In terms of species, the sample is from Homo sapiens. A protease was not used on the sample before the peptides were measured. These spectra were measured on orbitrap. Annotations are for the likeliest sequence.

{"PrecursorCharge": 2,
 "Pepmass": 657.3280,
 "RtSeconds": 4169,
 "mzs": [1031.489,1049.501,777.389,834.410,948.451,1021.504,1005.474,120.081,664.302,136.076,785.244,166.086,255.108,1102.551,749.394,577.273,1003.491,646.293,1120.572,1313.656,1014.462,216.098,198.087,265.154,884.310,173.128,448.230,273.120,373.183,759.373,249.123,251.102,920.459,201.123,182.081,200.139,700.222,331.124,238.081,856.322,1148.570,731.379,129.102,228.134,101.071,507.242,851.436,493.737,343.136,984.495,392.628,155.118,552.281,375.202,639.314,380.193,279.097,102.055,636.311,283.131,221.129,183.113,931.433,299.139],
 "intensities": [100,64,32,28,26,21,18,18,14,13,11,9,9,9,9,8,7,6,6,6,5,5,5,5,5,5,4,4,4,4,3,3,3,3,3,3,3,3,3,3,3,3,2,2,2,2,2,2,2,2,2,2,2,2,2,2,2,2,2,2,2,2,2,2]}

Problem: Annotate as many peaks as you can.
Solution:
- y1, 166.086
- y2, 265.154
- b3, 448.230
- b4, 577.273
- b5, 664.302
- b6, 777.389
- b7, 834.410
- b8, 948.451
- b9, 1049.501
- b10, 1148.570
- b5-H2O, 646.293
- b6-H2O, 759.373
- b6-H2O^2, 380.193
- b8-NH3, 931.433
- b9-H2O, 1031.489
- a5, 636.311
- a6, 749.394
- a8, 920.459
- a9, 1021.504
- a10, 1120.572
- parent, 1313.656
- internal SL-CO, 173.128
- internal SL-H2O, 183.113
- internal NT-H2O, 198.087
- internal SL, 201.123
- internal NT, 216.098
- internal GNT-H2O, 255.108
- internal GNT, 273.120
- imm Q, 101.071
- imm E, 102.055
- imm F, 120.081
- imm Y, 136.076

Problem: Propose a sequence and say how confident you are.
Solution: RYQESLGNTVF
Est. probability: 0.99

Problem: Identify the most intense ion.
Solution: The peak at m/z 1031.489 is assigned to b9-H2O, which represents the first 9 residues (RYQESLGNT), charge 1+ after loss of water.

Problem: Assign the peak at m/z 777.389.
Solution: Assignment for m/z 777.389: b6, i.e. the first 6 residues (RYQESL), charge 1+.

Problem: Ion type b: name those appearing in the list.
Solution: b3, b4, b5, b6, b7, b8, b9 and b10.

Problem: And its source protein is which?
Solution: E3 ubiquitin-protein ligase Praja-2 (PJA2, O43164), residues 192 to 202.